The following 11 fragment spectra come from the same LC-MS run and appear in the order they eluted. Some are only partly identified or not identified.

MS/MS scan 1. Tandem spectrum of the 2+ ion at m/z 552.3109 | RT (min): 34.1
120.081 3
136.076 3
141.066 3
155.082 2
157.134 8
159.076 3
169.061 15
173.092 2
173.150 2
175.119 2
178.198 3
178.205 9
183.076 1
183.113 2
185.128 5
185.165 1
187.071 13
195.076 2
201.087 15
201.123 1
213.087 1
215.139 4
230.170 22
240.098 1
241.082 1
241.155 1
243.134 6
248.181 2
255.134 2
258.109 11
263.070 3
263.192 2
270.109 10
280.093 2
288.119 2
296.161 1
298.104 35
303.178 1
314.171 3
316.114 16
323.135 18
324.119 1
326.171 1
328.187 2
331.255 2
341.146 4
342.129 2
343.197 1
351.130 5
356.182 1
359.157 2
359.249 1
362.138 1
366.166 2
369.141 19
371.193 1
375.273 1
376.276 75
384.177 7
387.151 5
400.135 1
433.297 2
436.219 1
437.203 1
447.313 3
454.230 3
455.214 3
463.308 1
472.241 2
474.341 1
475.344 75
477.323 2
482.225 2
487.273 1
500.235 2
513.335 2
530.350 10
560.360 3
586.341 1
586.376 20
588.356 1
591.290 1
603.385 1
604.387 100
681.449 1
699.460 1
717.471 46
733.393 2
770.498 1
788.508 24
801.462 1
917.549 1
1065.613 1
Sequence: EGEALEVK[TMT6plex]
Certainty: 99%
Other candidates: none
Molecular formula: C45[13C]4H83N10[15N]O17
Intensity explained: 78%
Bond coverage: 6 of 7
Explained peaks:
376.276: y1
475.344: y2
604.387: y3
717.471: y4
788.508: y5
917.549: y6
187.071: b2
316.114: b3
387.151: b4
500.235: b5
359.249: y1-NH3
586.376: y3-H2O
699.460: y4-H2O
770.498: y5-H2O
169.061: b2-H2O
298.104: b3-H2O
369.141: b4-H2O
482.225: b5-H2O
159.076: a2
288.119: a3
359.157: a4
472.241: a5
157.134: int AL-CO
173.092: int EA-CO
183.076: int EA-H2O
185.128: int AL
201.087: int EA
215.139: int LE-CO
240.098: int GEA-H2O
243.134: int LE
258.109: int GEA
296.161: int EAL-H2O
314.171: int EAL
371.193: int GEAL
230.170: intact tag

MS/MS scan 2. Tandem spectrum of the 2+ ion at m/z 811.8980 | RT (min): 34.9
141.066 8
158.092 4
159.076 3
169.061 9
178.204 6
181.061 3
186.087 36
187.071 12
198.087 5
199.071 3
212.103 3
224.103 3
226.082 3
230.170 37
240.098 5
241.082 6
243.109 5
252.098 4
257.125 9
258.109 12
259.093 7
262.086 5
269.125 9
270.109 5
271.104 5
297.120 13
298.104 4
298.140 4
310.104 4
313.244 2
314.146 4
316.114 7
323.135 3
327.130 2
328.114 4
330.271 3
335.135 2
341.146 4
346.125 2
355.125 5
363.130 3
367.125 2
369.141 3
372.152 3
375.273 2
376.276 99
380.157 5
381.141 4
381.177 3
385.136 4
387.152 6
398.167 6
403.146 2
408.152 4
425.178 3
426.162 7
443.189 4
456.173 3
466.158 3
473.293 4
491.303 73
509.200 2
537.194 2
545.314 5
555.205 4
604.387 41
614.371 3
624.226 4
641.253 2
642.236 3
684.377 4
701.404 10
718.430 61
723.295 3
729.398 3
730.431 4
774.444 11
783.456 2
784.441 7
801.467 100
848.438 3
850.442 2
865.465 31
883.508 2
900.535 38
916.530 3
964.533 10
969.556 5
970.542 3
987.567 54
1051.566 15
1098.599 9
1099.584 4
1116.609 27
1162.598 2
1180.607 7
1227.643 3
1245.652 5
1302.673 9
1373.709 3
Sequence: ANAGEESVM[Oxidation]NLDK[TMT6plex]
Certainty: 99%
Other candidates: none
Molecular formula: C63[13C]4H112N17[15N]O26S
Intensity explained: 79%
Bond coverage: 11 of 12
Protein: Succinate dehydrogenase [ubiquinone] flavoprotein subunit, mitochondrial (Sdha, Q8K2B3)
Explained peaks:
376.276: y1
491.303: y2
604.387: y3
718.430: y4
865.465: y5
964.533: y6
1051.566: y7
1180.607: y8
186.087: b2
257.125: b3
314.146: b4
443.189: b5
473.293: y2-H2O
701.404: y4-NH3
801.467: y5-CH4SO
848.438: y5-NH3
900.535: y6-CH4SO
987.567: y7-CH4SO
1116.609: y8-CH4SO
1162.598: y8-H2O
1245.652: y9-CH4SO
1302.673: y10-CH4SO
1373.709: y11-CH4SO
169.061: b2-NH3
240.098: b3-NH3
297.120: b4-NH3
425.178: b5-H2O
426.162: b5-NH3
555.205: b6-NH3
641.253: b7-H2O
642.236: b7-NH3
158.092: a2
159.076: int GE-CO
187.071: int GE
241.082: int EE-H2O
243.109: int NAG
258.109: int AGE
259.093: int EE
262.086: int M[Oxidation]N
298.104: int GEE-H2O
316.114: int GEE
328.114: int EES-H2O
346.125: int EES
372.152: int NAGE
387.152: int AGEE
403.146: int GEES
230.170: intact tag

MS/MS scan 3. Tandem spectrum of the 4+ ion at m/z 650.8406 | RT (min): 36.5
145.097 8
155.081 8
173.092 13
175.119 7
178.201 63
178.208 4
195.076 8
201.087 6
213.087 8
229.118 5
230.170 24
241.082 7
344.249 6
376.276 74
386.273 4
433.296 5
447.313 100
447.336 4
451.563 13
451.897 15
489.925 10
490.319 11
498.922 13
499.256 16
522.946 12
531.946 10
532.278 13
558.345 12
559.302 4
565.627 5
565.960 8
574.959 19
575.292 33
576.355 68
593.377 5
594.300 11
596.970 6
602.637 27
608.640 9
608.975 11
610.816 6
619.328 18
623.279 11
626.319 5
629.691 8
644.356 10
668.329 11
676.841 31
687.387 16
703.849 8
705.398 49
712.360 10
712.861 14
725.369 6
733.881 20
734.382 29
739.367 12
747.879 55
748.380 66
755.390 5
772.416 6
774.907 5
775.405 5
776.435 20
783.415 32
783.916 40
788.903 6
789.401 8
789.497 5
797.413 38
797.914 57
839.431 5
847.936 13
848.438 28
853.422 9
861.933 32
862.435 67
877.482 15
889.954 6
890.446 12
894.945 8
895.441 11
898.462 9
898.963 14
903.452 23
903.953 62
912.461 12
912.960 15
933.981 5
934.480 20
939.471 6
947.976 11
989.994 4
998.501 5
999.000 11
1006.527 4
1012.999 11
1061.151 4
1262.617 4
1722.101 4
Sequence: [TMT6plex]-REEQPPRDDAAVETAEEAK[TMT6plex] picked at isotope +1
Certainty: 99%
Other candidates: none
Molecular formula: C103[13C]8H181N29[15N]2O40
Intensity explained: 68%
Bond coverage: 15 of 18
Protein: Biogenesis of lysosome-related organelles complex 1 subunit 2 (Bloc1s2, Q9CWG9)
Explained peaks:
376.276: y1
447.313: y2
576.355: y3
705.398: y4
776.435: y5
877.482: y6
1006.527: y7
739.367: y12 2+
386.273: b1
644.356: b3
772.416: b4
619.328: b8 2+
676.841: b9 2+
451.563: b9 3+
712.360: b10 2+
747.879: b11 2+
498.922: b11 3+
797.413: b12 2+
531.946: b12 3+
861.933: b13 2+
574.959: b13 3+
912.461: b14 2+
608.640: b14 3+
947.976: b15 2+
558.345: y3-H2O
687.387: y4-H2O
755.390: b4-NH3
610.816: b8-NH3 2+
668.329: b9-NH3 2+
703.849: b10-NH3 2+
788.903: b12-NH3 2+
853.422: b13-NH3 2+
903.452: b14-H2O 2+
903.953: b14-NH3 2+
939.471: b15-NH3 2+
145.097: int TA-CO
155.081: int TA-H2O
173.092: int TA
201.087: int AE
229.118: int VE
230.170: intact tag
451.897: b9 3+ 13C
499.256: b11 3+ 13C
532.278: b12 3+ 13C
575.292: b13 3+ 13C
608.975: b14 3+ 13C
712.861: b10 2+ 13C
748.380: b11 2+ 13C
789.401: b12-NH3 2+ 13C
797.914: b12 2+ 13C
862.435: b13 2+ 13C
912.960: b14 2+ 13C

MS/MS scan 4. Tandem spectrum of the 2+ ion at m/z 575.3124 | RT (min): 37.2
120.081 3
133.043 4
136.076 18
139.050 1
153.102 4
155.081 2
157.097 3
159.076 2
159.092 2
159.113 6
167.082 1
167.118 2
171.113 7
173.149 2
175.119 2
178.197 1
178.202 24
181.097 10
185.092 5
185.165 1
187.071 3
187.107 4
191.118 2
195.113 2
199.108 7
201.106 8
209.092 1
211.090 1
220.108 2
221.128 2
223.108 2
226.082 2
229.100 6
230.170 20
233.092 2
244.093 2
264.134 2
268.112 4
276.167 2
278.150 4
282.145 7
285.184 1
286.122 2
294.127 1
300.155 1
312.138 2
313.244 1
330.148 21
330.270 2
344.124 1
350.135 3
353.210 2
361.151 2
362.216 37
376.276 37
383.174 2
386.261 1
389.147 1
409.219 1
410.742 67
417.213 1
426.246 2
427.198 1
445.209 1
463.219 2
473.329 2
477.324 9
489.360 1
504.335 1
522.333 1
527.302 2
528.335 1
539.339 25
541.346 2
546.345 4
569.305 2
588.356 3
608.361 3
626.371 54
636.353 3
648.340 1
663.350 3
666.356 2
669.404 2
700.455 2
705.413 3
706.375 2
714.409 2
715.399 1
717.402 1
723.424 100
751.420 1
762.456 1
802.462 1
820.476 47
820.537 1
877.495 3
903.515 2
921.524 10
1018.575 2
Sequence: MPTPPSYK[TMT6plex]
Certainty: 99%
Other candidates: none
Molecular formula: C50[13C]4H85N10[15N]O14S
Intensity explained: 76%
Bond coverage: 7 of 7
Protein: Transketolase (Tkt, P40142)
Explained peaks:
376.276: y1
539.339: y2
626.371: y3
723.424: y4
362.216: y4 2+
820.476: y5
410.742: y5 2+
921.524: y6
1018.575: y7
229.100: b2
330.148: b3
427.198: b4
608.361: y3-H2O
705.413: y4-H2O
353.210: y4-H2O 2+
802.462: y5-H2O
903.515: y6-H2O
211.090: b2-H2O
312.138: b3-H2O
201.106: a2
157.097: int PS-CO
167.082: int PS-H2O
167.118: int PP-CO
171.113: int PT-CO
181.097: int PT-H2O
185.092: int PS
195.113: int PP
199.108: int PT
264.134: int PPS-H2O
282.145: int PPS
445.209: int PPSY
136.076: imm Y
230.170: intact tag

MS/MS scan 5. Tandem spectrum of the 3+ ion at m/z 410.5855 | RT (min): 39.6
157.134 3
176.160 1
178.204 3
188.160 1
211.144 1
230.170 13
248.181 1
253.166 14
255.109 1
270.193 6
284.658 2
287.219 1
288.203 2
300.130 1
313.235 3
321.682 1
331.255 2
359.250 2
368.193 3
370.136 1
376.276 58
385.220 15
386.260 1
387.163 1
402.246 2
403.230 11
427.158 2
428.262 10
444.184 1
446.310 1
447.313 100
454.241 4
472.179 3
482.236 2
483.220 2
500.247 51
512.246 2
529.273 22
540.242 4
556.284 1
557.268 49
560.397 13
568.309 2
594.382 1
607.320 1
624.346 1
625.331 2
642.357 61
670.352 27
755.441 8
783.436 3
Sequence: unknown

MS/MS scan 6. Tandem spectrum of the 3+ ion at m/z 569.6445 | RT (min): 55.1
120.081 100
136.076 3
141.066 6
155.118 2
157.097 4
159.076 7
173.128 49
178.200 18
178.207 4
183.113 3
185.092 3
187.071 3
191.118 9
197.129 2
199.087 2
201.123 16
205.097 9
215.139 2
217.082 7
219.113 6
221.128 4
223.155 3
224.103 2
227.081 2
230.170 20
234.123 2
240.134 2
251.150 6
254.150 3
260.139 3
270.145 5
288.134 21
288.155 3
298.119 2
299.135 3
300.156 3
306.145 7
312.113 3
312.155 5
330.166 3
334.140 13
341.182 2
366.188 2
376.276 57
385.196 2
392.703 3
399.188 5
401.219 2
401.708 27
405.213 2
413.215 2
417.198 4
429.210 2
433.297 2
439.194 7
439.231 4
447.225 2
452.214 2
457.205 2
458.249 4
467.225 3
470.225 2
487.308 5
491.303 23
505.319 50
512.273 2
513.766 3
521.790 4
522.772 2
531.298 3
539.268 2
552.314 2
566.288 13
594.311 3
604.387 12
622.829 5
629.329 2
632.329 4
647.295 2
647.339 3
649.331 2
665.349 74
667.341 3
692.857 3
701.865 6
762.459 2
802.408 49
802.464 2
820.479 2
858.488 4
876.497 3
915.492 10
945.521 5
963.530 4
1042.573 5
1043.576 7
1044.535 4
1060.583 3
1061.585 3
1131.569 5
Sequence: TVFGELPSGGGTVEK[TMT6plex]
Certainty: 99%
Other candidates: none
Molecular formula: C73[13C]4H124N17[15N]O25
Intensity explained: 45%
Bond coverage: 9 of 14
Protein: Galactose mutarotase (Galm, Q8K157)
Explained peaks:
376.276: y1
505.319: y2
604.387: y3
762.459: y5
876.497: y7
963.530: y8
1060.583: y9
201.123: b2
405.213: b4
647.339: b6
487.308: y2-H2O
858.488: y7-H2O
945.521: y8-H2O
1042.573: y9-H2O
521.790: y9-H2O 2+
183.113: b2-H2O
629.329: b6-H2O
173.128: a2
299.135: int PSGG
300.156: int GEL
312.155: int TVE-H2O
330.166: int TVE
334.140: int FGE
447.225: int FGEL
457.205: int PSGGGT
120.081: imm F
230.170: intact tag
1061.585: y9 13C

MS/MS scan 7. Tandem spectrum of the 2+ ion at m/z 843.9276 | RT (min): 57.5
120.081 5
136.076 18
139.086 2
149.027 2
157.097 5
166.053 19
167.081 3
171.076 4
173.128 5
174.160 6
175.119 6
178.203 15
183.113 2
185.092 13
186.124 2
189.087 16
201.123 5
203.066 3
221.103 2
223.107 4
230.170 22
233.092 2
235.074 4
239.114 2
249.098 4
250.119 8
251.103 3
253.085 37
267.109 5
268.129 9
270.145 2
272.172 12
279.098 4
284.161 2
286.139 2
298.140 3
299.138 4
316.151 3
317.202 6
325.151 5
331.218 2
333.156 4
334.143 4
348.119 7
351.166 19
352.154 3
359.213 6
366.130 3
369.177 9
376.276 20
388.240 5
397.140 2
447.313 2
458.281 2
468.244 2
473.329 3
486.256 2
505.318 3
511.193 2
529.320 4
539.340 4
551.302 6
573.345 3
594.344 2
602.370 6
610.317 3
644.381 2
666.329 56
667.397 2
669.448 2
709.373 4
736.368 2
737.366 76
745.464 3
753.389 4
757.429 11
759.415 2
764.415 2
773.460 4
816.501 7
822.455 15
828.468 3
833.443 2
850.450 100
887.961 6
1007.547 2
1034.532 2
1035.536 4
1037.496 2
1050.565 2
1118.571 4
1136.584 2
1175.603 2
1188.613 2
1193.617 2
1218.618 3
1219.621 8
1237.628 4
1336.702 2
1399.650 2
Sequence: [TMT6plex]-SAYDALPSTTVVSM[Oxidation]
Certainty: 99%
Other candidates: none
Molecular formula: C70[13C]4H120N15[15N]O26S
Intensity explained: 60%
Bond coverage: 10 of 13
Protein: Glycogen debranching enzyme (Agl, F8VPN4)
Explained peaks:
166.053: y1
253.085: y2
352.154: y3
317.202: b1
388.240: b2
551.302: b3
666.329: b4
737.366: b5
850.450: b6
1034.532: b8
189.087: y2-CH4SO
235.074: y2-H2O
334.143: y3-H2O
1218.618: b10-H2O
709.373: a5
822.455: a6
157.097: int PS-CO
167.081: int PS-H2O
173.128: int TV-CO
183.113: int TV-H2O
185.092: int PS
201.123: int TV
251.103: int YD-CO
268.129: int PST-H2O
279.098: int YD
286.139: int PST
486.256: int PSTTV
136.076: imm Y
230.170: intact tag

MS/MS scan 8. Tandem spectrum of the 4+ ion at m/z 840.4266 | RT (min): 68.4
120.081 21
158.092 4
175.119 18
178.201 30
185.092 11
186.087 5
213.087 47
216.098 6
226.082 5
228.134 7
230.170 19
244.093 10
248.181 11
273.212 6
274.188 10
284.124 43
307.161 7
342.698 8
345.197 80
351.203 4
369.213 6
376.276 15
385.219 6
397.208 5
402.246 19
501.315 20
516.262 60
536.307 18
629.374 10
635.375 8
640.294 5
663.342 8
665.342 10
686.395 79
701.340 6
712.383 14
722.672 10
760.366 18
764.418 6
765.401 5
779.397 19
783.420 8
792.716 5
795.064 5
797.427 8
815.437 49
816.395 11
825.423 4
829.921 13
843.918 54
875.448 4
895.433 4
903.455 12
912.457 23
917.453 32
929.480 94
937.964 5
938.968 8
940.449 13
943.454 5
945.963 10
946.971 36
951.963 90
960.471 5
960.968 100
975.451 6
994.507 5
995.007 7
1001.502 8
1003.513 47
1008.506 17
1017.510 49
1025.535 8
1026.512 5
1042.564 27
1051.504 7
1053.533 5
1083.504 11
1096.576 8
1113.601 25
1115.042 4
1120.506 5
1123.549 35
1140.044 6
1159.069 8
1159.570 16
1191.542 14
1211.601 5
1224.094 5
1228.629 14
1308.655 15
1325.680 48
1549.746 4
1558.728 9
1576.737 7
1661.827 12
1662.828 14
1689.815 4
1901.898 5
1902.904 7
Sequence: [TMT6plex]-N[Deamidated]GNPVAENFRVEEFSLPDALNEGQVQVR
Certainty: 98%
Other candidates: none
Molecular formula: C143[13C]4H229N40[15N]O49
Intensity explained: 72%
Bond coverage: 23 of 27
Protein: Prostaglandin reductase 2 (Ptgr2, Q8VDQ1)
Explained peaks:
175.119: y1
274.188: y2
402.246: y3
501.315: y4
629.374: y5
686.395: y6
815.437: y7
929.480: y8
1042.564: y9
1113.601: y10
1228.629: y11
1325.680: y12
663.342: y12 2+
345.197: b1
516.262: b3
712.383: b5
783.420: b6
912.457: b7
1026.512: b8
665.342: b10 2+
779.397: b12 2+
843.918: b13 2+
917.453: b14 2+
960.968: b15 2+
1017.510: b16 2+
1123.549: b18 2+
1159.069: b19 2+
158.092: y1-NH3
385.219: y3-NH3
797.427: y7-H2O
1025.535: y9-NH3
1096.576: y10-NH3
1211.601: y11-NH3
1308.655: y12-NH3
895.433: b7-NH3
1902.904: b15-H2O
951.963: b15-H2O 2+
1115.042: b18-NH3 2+
185.092: int PD-CO
186.087: int GQ
213.087: int PD
216.098: int EN-CO
226.082: int EN-H2O
228.134: int LN
244.093: int EN
284.124: int PDA
397.208: int PVAE
640.294: int PDALNE
120.081: imm F
230.170: intact tag
1159.570: b19 2+ 13C

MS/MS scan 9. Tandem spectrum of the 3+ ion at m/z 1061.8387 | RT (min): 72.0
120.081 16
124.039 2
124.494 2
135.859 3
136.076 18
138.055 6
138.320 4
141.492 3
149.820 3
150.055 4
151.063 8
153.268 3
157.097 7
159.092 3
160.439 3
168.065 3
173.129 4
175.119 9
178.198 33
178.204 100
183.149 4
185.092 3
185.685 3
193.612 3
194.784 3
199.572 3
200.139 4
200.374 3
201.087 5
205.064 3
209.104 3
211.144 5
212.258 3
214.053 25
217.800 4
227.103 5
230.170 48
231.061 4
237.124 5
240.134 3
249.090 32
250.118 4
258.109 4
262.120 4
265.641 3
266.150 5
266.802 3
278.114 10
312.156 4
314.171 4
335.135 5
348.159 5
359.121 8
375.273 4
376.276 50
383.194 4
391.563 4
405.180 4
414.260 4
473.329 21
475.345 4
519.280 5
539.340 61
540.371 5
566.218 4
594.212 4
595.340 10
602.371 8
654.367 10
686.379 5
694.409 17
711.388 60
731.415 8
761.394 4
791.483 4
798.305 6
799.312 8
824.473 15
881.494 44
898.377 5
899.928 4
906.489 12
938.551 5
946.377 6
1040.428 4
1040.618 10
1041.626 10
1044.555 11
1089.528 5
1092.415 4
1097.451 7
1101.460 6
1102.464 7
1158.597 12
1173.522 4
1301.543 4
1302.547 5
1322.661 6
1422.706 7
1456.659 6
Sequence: TM[Oxidation]VGFGPEDDHFVAELTYNYGIGDYK[TMT6plex]
Certainty: 90%
Other candidates: none
Molecular formula: C142[13C]4H208N31[15N]O46S
Intensity explained: 42%
Bond coverage: 12 of 25
Protein: Glyoxalase domain-containing protein 4 (Glod4, Q9CPV4)
Explained peaks:
376.276: y1
539.340: y2
654.367: y3
711.388: y4
824.473: y5
881.494: y6
1044.555: y7
1158.597: y8
1422.706: y10
249.090: b2
348.159: b3
405.180: b4
185.092: b2-CH4SO
262.120: int GFG
314.171: int AEL
335.135: int NYG
594.212: int PEDDH
120.081: imm F
136.076: imm Y
230.170: intact tag

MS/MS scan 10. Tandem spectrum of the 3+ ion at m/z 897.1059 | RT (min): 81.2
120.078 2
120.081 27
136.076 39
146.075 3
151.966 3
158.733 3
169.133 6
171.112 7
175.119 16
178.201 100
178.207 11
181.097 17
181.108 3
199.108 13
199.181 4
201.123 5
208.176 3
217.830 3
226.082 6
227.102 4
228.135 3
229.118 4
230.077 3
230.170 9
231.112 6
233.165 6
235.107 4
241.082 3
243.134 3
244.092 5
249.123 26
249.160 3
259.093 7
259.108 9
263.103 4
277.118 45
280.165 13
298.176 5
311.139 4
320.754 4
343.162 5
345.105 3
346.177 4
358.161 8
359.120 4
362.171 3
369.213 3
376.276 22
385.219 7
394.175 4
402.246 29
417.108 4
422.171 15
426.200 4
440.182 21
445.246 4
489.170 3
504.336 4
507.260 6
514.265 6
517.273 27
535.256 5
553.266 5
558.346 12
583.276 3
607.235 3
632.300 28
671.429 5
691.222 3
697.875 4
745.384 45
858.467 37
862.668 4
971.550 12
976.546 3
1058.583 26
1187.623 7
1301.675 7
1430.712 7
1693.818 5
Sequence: EFYLFPTVFDENESLLLDDNIR
Certainty: 99%
Other candidates: none
Molecular formula: C124H181N27O40
Intensity explained: 65%
Bond coverage: 14 of 21
Protein: Ceruloplasmin (Cp, Q61147)
Explained peaks:
175.119: y1
402.246: y3
517.273: y4
632.300: y5
745.384: y6
858.467: y7
971.550: y8
1058.583: y9
1187.623: y10
1301.675: y11
1430.712: y12
277.118: b2
440.182: b3
553.266: b4
385.219: y3-NH3
259.108: b2-H2O
422.171: b3-H2O
535.256: b4-H2O
249.123: a2
171.112: int PT-CO
181.097: int PT-H2O
199.108: int PT
201.123: int TV
226.082: int EN-H2O
228.135: int NI
229.118: int LD
230.077: int DN
235.107: int FD-CO
244.092: int EN
263.103: int FD
280.165: int PTV-H2O
298.176: int PTV
311.139: int FY
343.162: int DNI
345.105: int DDN
346.177: int FPT
359.120: int DEN
362.171: int VFD
445.246: int FPTV
120.081: imm F
136.076: imm Y

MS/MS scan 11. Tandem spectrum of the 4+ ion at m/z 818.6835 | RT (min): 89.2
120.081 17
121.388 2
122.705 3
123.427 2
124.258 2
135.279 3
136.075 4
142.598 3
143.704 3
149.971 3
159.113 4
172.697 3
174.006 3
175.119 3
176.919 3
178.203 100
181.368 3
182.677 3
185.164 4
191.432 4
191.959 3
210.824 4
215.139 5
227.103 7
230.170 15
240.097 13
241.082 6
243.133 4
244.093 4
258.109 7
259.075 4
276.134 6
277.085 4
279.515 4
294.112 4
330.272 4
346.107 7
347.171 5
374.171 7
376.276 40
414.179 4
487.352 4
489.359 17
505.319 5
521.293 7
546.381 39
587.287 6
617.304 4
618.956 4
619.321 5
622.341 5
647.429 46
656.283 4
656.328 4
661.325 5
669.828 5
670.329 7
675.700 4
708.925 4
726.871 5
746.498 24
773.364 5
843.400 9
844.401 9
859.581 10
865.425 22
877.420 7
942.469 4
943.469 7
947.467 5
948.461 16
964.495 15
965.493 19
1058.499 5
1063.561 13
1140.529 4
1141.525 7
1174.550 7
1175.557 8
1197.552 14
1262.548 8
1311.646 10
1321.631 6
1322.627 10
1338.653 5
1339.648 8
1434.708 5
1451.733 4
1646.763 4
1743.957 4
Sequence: QFAPIHAEAPEFIEM[Oxidation]SVEQEILVTGIK[TMT6plex]
Certainty: 90%
Other candidates: none
Molecular formula: C146[13C]4H236N33[15N]O45S
Intensity explained: 44%
Bond coverage: 11 of 26
Protein: ATP synthase F(1) complex catalytic subunit beta, mitochondrial (Atp5f1b, P56480)
Explained peaks:
376.276: y1
489.359: y2
546.381: y3
647.429: y4
746.498: y5
859.581: y6
276.134: b2
347.171: b3
965.493: b9
1338.653: b12
669.828: b12 2+
1451.733: b13
877.420: b8-NH3
947.467: b9-H2O
948.461: b9-NH3
1174.550: b11-NH3
587.287: b11-H2O 2+
1321.631: b12-NH3
1434.708: b13-NH3
1141.525: b20-H2O 2+
374.171: int PEF
619.321: int PIHAEA
120.081: imm F
230.170: intact tag
670.329: b12 2+ 13C
1175.557: b11-NH3 13C
1339.648: b12 13C

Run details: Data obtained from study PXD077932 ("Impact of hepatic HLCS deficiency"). The specimen is from Mus musculus. Digestion enzyme: trypsin. Instrument = Orbitrap Fusion Lumos; fragmentation = HCD.